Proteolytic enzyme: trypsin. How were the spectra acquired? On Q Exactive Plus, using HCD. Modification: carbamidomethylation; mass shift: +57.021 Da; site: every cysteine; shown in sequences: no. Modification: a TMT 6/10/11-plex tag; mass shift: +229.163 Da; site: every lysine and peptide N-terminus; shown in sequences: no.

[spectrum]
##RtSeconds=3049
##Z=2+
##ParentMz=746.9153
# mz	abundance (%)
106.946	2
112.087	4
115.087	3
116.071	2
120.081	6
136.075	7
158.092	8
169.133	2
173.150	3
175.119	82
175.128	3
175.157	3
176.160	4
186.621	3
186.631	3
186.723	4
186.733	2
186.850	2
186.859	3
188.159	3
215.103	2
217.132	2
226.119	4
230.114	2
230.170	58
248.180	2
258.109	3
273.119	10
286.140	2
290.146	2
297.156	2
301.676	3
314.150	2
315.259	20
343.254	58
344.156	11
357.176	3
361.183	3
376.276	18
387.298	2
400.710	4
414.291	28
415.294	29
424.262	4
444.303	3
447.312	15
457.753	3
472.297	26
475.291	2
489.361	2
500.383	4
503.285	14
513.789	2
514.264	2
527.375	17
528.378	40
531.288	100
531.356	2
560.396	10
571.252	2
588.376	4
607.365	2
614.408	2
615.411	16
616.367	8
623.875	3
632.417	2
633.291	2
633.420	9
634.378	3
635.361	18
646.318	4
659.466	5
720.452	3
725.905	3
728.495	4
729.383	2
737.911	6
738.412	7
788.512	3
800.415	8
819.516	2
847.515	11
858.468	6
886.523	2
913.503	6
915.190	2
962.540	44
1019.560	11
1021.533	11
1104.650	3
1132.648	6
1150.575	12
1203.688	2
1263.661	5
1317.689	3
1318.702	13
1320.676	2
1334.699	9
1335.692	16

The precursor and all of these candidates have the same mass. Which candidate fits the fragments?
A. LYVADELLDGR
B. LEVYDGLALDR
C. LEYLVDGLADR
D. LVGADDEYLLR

C; LEYLVDGLADR.

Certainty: 99%
Peak identities: 531.288 y5; 175.119 y1; 343.254 b1; 230.170 whole tag; 962.540 b6; 472.297 b2; 315.259 a1; 635.361 b3; 1318.702 b10; 1150.575 y10; 1019.560 b7; 1021.533 y9; 847.515 b5; 344.156 y3-NH3; 273.119 y2-NH3; 158.092 y1-NH3; 136.075 Imm-Y; 738.412 precursor-H2O(2+) M+1; 737.911 precursor-H2O(2+); 1132.648 b8; 858.468 y8; 646.318 y6; 112.087 Imm-R-NH3; 1104.650 a8; 361.183 y3; 444.303 a2; 357.176 DGLA internal; 290.146 y2; 286.140 DGL internal; 514.264 y5-NH3; 215.103 VD internal; 819.516 a5; 1203.688 b9; 607.365 a3